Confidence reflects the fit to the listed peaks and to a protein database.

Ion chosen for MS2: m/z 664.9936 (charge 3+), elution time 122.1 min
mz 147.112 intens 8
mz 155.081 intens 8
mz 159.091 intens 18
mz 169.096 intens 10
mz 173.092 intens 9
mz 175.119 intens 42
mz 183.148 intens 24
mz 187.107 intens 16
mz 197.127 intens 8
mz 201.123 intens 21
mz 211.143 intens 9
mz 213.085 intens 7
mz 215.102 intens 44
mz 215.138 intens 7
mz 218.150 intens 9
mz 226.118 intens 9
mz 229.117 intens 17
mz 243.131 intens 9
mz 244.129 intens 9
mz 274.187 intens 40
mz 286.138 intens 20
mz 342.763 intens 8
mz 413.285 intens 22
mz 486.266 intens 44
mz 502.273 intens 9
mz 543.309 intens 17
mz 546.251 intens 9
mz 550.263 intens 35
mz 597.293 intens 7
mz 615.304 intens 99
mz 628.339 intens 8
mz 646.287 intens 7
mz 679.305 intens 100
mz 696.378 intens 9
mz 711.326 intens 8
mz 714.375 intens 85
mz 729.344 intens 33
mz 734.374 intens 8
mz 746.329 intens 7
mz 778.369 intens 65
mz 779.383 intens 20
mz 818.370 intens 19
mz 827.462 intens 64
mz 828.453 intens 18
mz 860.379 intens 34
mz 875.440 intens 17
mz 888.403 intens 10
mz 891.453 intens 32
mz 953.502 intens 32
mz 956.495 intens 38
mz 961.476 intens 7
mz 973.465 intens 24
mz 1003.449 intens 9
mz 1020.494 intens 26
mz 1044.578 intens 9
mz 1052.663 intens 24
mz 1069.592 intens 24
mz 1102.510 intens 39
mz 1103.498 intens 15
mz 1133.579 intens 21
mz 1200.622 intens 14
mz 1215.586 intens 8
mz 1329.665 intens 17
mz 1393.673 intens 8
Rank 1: VDAADKEMLELVEM[+15.9949]EVR
Certainty: firm, 99%
Chemical formula: C83H141N21O31S2 | Error: +2.3 ppm | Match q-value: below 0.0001 | Observed mass: 1991.959 Da
Identified fragments: y_1 +R at 175.119; y_2 +V at 274.187; y_4 +M[+15.9949]E at 550.263; y_5 +E at 679.305; y_6 +V at 778.369; y_7 +L at 891.453; y_8 +E at 1020.494; y_9 +L at 1133.579; y_11 +EM at 1393.673; b_2 +VD at 215.102; b_3 +A at 286.138; b_7 at 729.344; b_8 +M at 860.379; b_9 +L at 973.465; b_10 +E at 1102.510; b_11 +L at 1215.586; y_4-CH4SO at 486.266; y_5-CH4SO at 615.304; y_6-CH4SO at 714.375; y_7-CH4SO at 827.462; y_8-CH4SO at 956.495; y_9-CH4SO at 1069.592; y_10-CH4SO at 1200.622; y_11-CH4SO at 1329.665; b_7-H2O at 711.326; a_2 at 187.107; int(VE-CO) at 201.123; int(LE-CO) at 215.138; int(VE) at 229.117; int(LE) at 243.131; int(DK) at 244.129

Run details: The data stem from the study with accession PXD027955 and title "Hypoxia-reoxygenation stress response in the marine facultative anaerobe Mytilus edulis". Source organism: Mytilus edulis. Digestion enzyme: trypsin. Note that the instrument was Q Exactive.